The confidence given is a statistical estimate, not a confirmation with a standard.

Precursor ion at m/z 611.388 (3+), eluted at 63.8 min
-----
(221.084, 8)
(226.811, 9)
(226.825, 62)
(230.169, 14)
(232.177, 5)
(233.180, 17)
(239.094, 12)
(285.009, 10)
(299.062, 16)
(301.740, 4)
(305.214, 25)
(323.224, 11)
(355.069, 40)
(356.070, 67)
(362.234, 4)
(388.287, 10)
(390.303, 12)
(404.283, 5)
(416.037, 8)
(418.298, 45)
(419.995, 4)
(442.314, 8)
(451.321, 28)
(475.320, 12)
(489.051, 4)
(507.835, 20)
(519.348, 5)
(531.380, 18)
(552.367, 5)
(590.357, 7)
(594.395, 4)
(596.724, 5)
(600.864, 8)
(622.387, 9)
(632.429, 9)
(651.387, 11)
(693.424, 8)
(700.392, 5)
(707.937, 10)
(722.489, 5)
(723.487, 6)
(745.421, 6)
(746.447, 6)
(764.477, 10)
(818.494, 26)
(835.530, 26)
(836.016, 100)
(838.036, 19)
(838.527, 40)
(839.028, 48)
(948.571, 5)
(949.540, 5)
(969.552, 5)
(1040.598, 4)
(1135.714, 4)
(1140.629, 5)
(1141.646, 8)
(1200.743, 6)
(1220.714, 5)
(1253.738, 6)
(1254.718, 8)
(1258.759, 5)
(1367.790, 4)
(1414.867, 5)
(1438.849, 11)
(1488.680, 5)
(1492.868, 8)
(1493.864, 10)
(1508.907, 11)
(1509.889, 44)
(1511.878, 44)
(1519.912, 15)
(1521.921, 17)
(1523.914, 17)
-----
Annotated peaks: 451.321 [y1 +K(tmtpro)], 442.314 [y2 2+ +K(tmtpro)], 507.835 [y3 2+ +M], 1200.743 [y5 +AD], 600.864 [y5 2+], 651.387 [y6 2+ +T], 1414.867 [y7 +I], 707.937 [y7 2+], 418.298 [b1 +(tmtpro)-L], 531.380 [b2 +I], 632.429 [b3 +T], 818.494 [b5 +AD], 949.540 [b6 +M], 390.303 [a1], 305.214 [tag ion]
Likeliest peptide: (tmtpro)-LITADMK(tmtpro)K(tmtpro) [0.99]
Modifications: a TMTpro tag on the N-terminus, a TMTpro tag on K7 and a TMTpro tag on K8
Theoretical neutral mass: 1831.1423 Da
Explained intensity: 21%
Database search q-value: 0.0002
Species: Bdellovibrio bacteriovorus
Measured neutral mass: 1831.142 Da
Order not fixed by the main ion series: A4-D5

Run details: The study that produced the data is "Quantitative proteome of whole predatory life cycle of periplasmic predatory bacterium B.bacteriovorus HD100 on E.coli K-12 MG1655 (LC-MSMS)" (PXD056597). Organism: Bdellovibrio bacteriovorus HD100. The sample: strain: HD100 and K-12 MG1655; material: cell pellet; genotype: wild type; medium: Ca/HEPES buffer. Digestion: trypsin. Spectra from Orbitrap Fusion Lumos.